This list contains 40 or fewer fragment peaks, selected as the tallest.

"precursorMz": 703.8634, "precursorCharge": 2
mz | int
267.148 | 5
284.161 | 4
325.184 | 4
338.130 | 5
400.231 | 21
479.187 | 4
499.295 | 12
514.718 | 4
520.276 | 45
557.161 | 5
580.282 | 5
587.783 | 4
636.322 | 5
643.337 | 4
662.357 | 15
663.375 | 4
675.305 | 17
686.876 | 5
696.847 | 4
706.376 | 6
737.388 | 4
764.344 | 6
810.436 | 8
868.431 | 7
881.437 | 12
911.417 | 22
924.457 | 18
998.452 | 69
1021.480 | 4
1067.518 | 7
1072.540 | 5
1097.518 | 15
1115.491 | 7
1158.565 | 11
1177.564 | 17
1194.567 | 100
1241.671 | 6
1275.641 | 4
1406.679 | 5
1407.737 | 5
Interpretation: LVPVSFEDPEFK
Est. probability: 99%
PTMs: none
Precursor mass error: -0.5 ppm
Backbone bonds with an ion: 6 of 11
From protein: Isoform ATE1-2 of Arginyl-tRNA--protein transferase 1 (ATE1, O95260-2)
Protein positions: 274-285
Taxon: Homo sapiens
Observed mass: 1405.712 Da
Assignments: 284.161 = int PVS, 520.276 = y4, 764.344 = y6, 911.417 = y7, 998.452 = y8, 1097.518 = y9, 1194.567 = y10, 1275.641 = y11-H2O

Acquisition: Sample organism: Homo sapiens. The protease here was trypsin. Instrument: timsTOF Pro. These are deconvoluted peaks, so an ion of higher charge, the precursor included, can appear at its 1+ m/z.